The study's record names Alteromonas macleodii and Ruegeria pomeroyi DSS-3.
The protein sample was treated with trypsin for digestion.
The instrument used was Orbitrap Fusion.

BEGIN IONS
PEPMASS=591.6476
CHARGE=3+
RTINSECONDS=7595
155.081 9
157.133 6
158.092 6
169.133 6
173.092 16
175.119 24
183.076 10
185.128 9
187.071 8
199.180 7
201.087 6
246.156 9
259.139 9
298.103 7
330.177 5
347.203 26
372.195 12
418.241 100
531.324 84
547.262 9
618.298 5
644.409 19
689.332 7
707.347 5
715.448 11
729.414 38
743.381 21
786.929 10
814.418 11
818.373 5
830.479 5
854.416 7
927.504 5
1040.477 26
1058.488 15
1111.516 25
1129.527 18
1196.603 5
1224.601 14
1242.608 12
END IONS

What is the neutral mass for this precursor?
From (m/z − 1.00728) × 3 we get 1771.921 Da.

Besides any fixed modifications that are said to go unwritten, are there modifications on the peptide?
No, none.

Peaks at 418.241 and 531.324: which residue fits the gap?
The step is 113.083; leucine or isoleucine (L/I) has residue mass 113.084 and matches it.

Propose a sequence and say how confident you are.
EADPVRGFADALIAATR
Estimated probability: 99%

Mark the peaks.
y1+ 175.119
y3+ 347.203
y4+ 418.241
y5+ 531.324
y6+ 644.409
y7+ 715.448
y8+ 830.479
y14++ 729.414
y15++ 786.929
b2+ 201.087
b10+ 1058.488
b11+ 1129.527
b12+ 1242.608
y1-NH3+ 158.092
y2-NH3+ 259.139
y3-NH3+ 330.177
b2-H2O+ 183.076
b3-H2O+ 298.103
b7-H2O+ 707.347
b8-H2O+ 854.416
b10-H2O+ 1040.477
b11-H2O+ 1111.516
b12-H2O+ 1224.601
a2+ 173.092
internal-AL-CO 157.133
internal-AL 185.128
internal-AD 187.071

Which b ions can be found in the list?
b2, b10, b11 and b12.

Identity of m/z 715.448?
m/z 715.448 is y7+: the last 7 residues (ALIAATR), charge 1+.

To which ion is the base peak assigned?
That's y4+ at m/z 418.241, in other words the last 4 residues (AATR), charge 1+.

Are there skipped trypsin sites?
1 skipped, after R6.